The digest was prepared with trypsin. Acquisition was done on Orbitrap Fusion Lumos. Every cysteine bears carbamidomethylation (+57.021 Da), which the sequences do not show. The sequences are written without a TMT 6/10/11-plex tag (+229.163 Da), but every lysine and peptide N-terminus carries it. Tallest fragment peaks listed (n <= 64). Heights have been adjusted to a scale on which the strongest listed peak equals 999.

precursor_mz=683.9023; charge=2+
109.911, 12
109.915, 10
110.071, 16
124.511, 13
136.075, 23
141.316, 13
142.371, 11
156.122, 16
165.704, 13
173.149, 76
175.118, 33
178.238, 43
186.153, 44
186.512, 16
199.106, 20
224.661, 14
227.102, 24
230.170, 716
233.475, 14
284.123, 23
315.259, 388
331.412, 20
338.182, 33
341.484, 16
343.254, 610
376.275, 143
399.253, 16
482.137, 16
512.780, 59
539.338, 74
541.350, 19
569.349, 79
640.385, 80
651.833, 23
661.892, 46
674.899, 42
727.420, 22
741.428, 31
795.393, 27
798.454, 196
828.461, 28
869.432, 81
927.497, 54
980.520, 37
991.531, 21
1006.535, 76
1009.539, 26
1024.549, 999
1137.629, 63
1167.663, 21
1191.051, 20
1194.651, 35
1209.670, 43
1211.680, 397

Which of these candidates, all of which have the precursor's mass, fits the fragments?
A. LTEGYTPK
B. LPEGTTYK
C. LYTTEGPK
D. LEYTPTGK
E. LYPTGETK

Pick B, LPEGTTYK.

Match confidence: 99%
Ion assignments:
* 376.28 = y1
* 539.34 = y2
* 640.39 = y3
* 741.43 = y4
* 798.45 = y5
* 927.50 = y6
* 1024.55 = y7
* 512.78 = y7(2+)
* 343.25 = b1
* 569.35 = b3
* 727.42 = b5
* 828.46 = b6
* 991.53 = b7
* 1006.54 = y7-H2O
* 315.26 = a1
* 541.35 = a3
* 674.90 = precursor-H2O(2+)
* 199.11 = int PE-CO
* 227.10 = int PE
* 284.12 = int PEG
* 136.08 = imm. Y
* 230.17 = intact tag